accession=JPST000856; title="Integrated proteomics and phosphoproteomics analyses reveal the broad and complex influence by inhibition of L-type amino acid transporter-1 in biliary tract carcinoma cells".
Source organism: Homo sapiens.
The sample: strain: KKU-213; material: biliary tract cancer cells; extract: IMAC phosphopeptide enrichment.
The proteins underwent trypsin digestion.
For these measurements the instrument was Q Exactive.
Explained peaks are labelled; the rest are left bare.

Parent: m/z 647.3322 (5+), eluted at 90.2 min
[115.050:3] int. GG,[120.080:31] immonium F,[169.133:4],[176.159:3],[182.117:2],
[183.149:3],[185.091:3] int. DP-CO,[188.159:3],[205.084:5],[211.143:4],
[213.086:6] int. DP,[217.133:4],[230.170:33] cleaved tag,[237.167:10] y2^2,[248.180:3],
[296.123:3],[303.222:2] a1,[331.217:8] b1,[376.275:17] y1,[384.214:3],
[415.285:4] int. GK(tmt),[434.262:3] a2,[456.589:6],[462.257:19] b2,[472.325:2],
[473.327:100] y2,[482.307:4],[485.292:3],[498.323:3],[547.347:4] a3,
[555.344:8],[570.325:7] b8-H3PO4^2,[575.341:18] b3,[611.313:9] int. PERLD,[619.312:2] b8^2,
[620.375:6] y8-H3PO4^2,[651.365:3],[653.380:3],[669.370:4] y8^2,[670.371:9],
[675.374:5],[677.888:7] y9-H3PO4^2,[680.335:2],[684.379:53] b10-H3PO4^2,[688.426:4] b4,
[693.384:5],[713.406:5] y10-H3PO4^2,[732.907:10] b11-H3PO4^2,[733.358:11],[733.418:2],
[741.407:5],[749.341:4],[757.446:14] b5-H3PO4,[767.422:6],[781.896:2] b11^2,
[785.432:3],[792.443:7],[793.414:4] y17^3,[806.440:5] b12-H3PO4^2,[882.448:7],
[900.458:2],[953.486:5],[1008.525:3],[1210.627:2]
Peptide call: (tmt)-TMIIS(ph)PERLDPFADGGK(tmt)T(ph)PDPK(tmt)
Estimated confidence: almost certain, 99%
Calculated monoisotopic mass: 3231.6261 Da
Intensity explained: 73%
Cleavages seen: 10 of 21
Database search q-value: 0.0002
Protein's organism: Homo sapiens
Measured neutral mass: 3231.625 Da
Residues whose order the peaks leave open: P6-R8, L9-P11, F12-D14, G15-D20